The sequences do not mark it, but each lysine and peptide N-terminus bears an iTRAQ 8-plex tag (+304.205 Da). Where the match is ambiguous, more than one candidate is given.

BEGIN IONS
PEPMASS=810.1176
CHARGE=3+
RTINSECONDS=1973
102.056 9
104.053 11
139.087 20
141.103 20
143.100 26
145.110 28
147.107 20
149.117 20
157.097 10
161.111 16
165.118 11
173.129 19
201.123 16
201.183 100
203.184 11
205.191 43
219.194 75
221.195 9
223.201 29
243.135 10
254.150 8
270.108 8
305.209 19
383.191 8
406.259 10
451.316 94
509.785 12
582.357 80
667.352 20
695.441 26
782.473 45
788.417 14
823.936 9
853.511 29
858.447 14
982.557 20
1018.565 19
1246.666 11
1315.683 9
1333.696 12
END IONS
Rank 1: TIRPMDVESIEASLMK (confidence 99%)
Mods: only the fixed ones; Mass error: -0.7 ppm; Bonds covered: 10 of 15; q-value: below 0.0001; Observed mass: 2427.331 Da; Order not shown by the fragments: I2-D6, V7-E8
Interpreted peaks:
451.32,y1
582.36,y2
695.44,y3
782.47,y4
853.51,y5
982.56,y6
406.26,b1
1018.57,b6
509.79,b6^2
1246.67,b8
1333.70,b9
667.35,b9^2
788.42,b11^2
823.94,b12^2
1315.68,b9-H2O
858.45,b13-H2O^2
173.13,internal-SI-CO
201.12,internal-SI
243.14,internal-IE
102.06,imm(E)
104.05,imm(M)
305.21,whole tag

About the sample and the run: Taxonomy: Acanthochromis polyacanthus. Conditions of this sample: material: whole brain; time: juvenile, 5 weeks old; extract: protein, tryptic peptides, SCX fractionated; mixed channels: control and elevated CO2 (short-term, long-term, inter-generational) for sensitive and tolerant parental phenotypes. Digestion was done with trypsin. The instrument in this experiment was Q Exactive HF.